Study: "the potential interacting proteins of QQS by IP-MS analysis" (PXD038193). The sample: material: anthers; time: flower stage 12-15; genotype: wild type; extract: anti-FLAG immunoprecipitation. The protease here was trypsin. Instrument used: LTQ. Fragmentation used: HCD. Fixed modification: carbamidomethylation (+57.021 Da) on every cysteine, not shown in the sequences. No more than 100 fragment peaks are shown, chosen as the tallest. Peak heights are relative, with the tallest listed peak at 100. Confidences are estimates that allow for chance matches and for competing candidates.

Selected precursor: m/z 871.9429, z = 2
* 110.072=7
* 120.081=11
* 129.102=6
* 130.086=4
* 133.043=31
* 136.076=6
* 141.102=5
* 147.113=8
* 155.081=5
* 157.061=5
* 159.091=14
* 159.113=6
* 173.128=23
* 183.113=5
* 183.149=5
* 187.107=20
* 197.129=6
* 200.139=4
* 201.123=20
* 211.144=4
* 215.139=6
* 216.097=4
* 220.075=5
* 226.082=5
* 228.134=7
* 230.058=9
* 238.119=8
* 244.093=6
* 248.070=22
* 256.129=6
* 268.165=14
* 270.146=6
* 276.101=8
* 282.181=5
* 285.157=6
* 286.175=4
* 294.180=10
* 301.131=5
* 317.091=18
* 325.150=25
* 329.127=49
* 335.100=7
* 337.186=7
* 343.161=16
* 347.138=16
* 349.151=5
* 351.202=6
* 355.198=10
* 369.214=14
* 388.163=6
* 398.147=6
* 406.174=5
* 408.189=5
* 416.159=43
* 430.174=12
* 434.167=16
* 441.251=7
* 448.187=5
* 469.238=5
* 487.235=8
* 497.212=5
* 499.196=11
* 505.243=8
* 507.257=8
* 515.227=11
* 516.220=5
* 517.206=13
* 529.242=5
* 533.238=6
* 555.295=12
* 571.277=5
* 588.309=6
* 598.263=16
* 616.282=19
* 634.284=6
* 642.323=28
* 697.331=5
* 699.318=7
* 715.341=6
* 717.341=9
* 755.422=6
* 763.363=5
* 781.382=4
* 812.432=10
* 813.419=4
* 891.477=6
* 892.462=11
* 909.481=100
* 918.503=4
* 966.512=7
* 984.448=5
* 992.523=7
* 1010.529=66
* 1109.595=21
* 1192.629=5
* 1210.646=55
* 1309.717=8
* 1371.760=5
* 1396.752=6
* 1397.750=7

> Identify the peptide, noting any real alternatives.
{"VSCSVTVTPGISNFFK": 0.99}

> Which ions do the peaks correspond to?
909.481: y8, 1010.529: y9, 1210.646: y11, 329.127: b3-H2O, 416.159: b4-H2O, 133.043: imm C(cam), 642.323: y5, 173.128: internal VT-CO, 248.070: internal SC, 1109.595: y10, 201.123: internal VT, 187.107: b2, 616.282: b6-H2O, 317.091: internal SCS-H2O, 434.167: b4, 347.138: b3, 369.214: internal TPGI, 268.165: internal PGI, 555.295: y4, 892.462: y8-NH3, 120.081: imm F, 515.227: b5-H2O, 355.198: internal VTPG, 812.432: y7, 294.180: y2, 230.058: internal SC-H2O, 505.243: a5, 238.119: internal TPG-H2O, 1309.717: y12, 147.113: y1, 335.100: internal SCS, 1397.750: y13 iso1, 992.523: y9-H2O, 441.251: y3, 533.238: b5, 129.102: y1-H2O, 1396.752: y13, 159.113: a2, 256.129: internal TPG, 634.284: b6, 891.477: y8-H2O, 715.341: b7-H2O, 349.151: internal SNF, 183.113: internal VT-H2O, 220.075: internal SC-CO, 469.238: internal PGISN, 1192.629: y11-H2O, 406.174: a4, 448.187: internal CSVT, 155.081: internal PG, 130.086: y1-NH3

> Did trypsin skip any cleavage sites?
Zero missed sites.

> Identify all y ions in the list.
y1, y2, y3, y4, y5, y7, y8, y9, y10, y11, y12 and y13.